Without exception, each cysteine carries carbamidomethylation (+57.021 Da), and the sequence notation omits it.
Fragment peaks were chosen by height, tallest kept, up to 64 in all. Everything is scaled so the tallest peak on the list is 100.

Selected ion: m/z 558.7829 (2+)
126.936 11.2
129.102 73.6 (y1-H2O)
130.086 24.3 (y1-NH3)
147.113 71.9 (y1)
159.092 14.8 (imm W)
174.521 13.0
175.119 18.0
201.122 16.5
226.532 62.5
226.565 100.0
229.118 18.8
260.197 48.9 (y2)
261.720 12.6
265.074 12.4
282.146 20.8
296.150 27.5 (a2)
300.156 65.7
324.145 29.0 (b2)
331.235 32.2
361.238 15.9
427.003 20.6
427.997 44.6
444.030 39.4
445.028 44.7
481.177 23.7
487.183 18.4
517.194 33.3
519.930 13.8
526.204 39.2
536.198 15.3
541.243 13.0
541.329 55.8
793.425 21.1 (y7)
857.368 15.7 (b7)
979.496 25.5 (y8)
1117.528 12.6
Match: HWNYQAGIK - 95%
Modifications: none
Calculated mass: 1115.5512 Da
Explained intensity: 31%
Bond coverage: 4 of 8
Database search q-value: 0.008
Precursor neutral mass: 1115.551 Da
Residues the ladder does not order: N3-G7

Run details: The sample was obtained from Fomitopsis pinicola. Digestion was done with trypsin. The instrument was Orbitrap Exploris 480.